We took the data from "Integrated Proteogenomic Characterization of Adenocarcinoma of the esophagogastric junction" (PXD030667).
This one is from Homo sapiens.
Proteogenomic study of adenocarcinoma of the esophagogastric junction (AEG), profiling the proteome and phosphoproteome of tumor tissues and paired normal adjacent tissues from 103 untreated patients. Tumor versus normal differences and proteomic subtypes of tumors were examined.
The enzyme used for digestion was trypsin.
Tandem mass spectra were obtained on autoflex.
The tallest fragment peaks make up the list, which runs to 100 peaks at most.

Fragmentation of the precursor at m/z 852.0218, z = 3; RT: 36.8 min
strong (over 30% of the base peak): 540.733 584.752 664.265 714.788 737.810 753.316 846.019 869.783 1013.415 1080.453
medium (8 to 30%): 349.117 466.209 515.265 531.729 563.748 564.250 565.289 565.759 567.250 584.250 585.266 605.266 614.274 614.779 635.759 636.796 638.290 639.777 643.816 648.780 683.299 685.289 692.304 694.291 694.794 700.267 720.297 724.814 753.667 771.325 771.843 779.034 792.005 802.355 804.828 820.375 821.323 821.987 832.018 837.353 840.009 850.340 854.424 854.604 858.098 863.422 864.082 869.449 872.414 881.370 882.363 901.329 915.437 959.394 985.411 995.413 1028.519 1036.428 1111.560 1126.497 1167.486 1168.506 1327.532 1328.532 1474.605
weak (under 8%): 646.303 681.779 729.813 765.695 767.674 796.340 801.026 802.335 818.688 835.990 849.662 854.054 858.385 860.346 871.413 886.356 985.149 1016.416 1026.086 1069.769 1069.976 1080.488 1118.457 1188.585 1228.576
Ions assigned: y4 = 466.209, y5 = 567.250, y6 = 638.290, y7 = 753.316, y8 = 882.363, y10 = 1080.453, y10^2+ = 540.733, y11 = 1167.486, y11^2+ = 584.250, y12 = 1327.532, y12^2+ = 664.265, y13^2+ = 714.788, y14^2+ = 771.325, b9 = 1013.415, b10 = 1126.497, b10^2+ = 563.748, b11^2+ = 614.274, b12^2+ = 694.291, b13 = 1474.605, b13^2+ = 737.810, b20^2+ = 1118.457, y10-18^2+ = 531.729, b8-98 = 802.355, b9-98 = 915.437, b9-18 = 995.413, b10-98 = 1028.519, b11-98^2+ = 565.289, b11-18^2+ = 605.266, b12-18^2+ = 685.289, b18-18^2+ = 985.411, b19-17^2+ = 1036.428, precursor-18^3+ = 846.019, int TC[Carbamidomethyl]S = 349.117, b11^2+ isotope = 614.779, b12^2+ isotope = 694.794, y12 isotope = 1328.532
Candidate peptides:
1. SLSKS[Phospho]DSDLLTC[Carbamidomethyl]SPTEDATM[Oxidation]GSR (confidence 35%)
2. SLS[Phospho]KSDSDLLTC[Carbamidomethyl]SPTEDATM[Oxidation]GSR (confidence 30%)
3. SLSKSDS[Phospho]DLLTC[Carbamidomethyl]SPTEDATM[Oxidation]GSR (confidence 20%)
4. S[Phospho]LSKSDSDLLTC[Carbamidomethyl]SPTEDATM[Oxidation]GSR (confidence 10%)
Precursor neutral mass: 2553.044 Da